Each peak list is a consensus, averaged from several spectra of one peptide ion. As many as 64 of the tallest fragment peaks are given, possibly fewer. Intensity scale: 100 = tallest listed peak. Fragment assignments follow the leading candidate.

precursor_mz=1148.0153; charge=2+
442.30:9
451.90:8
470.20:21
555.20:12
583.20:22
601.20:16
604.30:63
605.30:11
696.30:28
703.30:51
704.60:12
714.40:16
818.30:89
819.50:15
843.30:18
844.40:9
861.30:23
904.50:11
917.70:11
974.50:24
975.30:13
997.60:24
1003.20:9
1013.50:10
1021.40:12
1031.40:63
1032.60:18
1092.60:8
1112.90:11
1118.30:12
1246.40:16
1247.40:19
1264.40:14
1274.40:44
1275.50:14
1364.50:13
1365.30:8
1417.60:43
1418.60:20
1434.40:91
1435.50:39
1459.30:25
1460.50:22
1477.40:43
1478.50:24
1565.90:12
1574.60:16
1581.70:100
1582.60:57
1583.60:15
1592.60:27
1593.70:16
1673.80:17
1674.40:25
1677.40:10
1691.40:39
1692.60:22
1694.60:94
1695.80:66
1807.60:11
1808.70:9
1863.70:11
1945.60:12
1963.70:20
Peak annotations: 604.30: y6+ | 703.30: y7+ +V | 818.30: y8+ +D | 974.50: y10+ +GV | 1031.40: y11+ +G | 1274.40: y13+ +NE | 1434.40: y14+ +C(+57.02) | 1581.70: y15+ +F | 1694.60: y16+ +L | 1807.60: y17+ +I | 904.50: y17++ | 997.60: y18++ +W | 601.20: b5+ | 714.40: b6+ +L | 861.30: b7+ +F | 1021.40: b8+ +C(+57.02) | 1264.40: b10+ +NE | 1477.40: b13+ +GGV | 1592.60: b14+ +D | 1691.40: b15+ +V | 1863.70: b17+ +GD | 470.20: b4-H2O+ | 583.20: b5-H2O+ | 696.30: b6-H2O+ | 843.30: b7-H2O+ | 1003.20: b8-H2O+ | 1118.30: b9-NH3+ | 1246.40: b10-H2O+ | 1247.40: b10-NH3+ | 1574.60: b14-H2O+ | 1945.60: b18-NH3+ | 605.30: y6+ M+1 | 844.40: b7-H2O+ M+1 | 1032.60: y11+ M+1 | 1275.50: y13+ M+1 | 1435.50: y14+ M+1 | 1478.50: b13+ M+1 | 1582.60: y15+ M+1 | 1593.70: b14+ M+1 | 1692.60: b15+ M+1 | 1808.70: y17+ M+1
Possible identities: {"EGDWILFC(+57.02)NEGGVDVGDVDAK": "99%"}
Mods: carbamidomethylation on C8
Theoretical neutral mass: 2294.0161 Da
Matched intensity: 76%
Bonds covered: 12 of 20
From protein: Probable ATP-citrate synthase subunit 2 (SPAC22A12.16, O13907)
Location: 156-176
Organism: Schizosaccharomyces pombe

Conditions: Sample species: Schizosaccharomyces pombe. Fragmented by CID. Fragments were measured at unit resolution, so match them within 0.5 m/z.